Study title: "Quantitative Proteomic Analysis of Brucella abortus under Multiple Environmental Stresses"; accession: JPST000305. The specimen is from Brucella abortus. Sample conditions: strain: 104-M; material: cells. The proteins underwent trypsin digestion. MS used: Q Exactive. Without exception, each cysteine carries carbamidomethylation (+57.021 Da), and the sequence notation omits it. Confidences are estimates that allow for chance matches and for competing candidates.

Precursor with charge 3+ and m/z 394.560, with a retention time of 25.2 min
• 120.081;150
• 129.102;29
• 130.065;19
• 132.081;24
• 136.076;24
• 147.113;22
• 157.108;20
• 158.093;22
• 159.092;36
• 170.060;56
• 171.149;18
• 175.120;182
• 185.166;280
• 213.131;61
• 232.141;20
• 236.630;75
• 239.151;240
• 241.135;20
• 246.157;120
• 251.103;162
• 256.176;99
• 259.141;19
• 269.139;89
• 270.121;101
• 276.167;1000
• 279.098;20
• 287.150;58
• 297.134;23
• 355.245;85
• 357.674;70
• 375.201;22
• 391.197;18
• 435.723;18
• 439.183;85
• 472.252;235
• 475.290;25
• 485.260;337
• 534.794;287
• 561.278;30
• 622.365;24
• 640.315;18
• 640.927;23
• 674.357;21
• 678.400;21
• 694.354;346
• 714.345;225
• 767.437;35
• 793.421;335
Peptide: IVVRPPEDTR (confidence 0.99)
Modified residues: none; Chemical formula: C51H88N16O16; Intensity explained: 52%; Bonds covered: 7 of 9; Source protein: Glutamate synthase [NADPH] large chain (gltB, Q57A29); Location: 1381-1390; Taxon: Brucella abortus; Residues whose order the peaks leave open: P5-E7
Peak identities: 276.167 is y2, 485.260 is y8++, 534.794 is y9++, 185.166 is a2, 714.345 is y6, 175.120 is y1, 256.176 is int(VR), 355.245 is int(VVR), 439.183 is int(PPED), 357.674 is y6++, 158.093 is y1-NH3, 157.108 is y1-H2O, 259.141 is y2-NH3, 391.197 is y3, 435.723 is y7++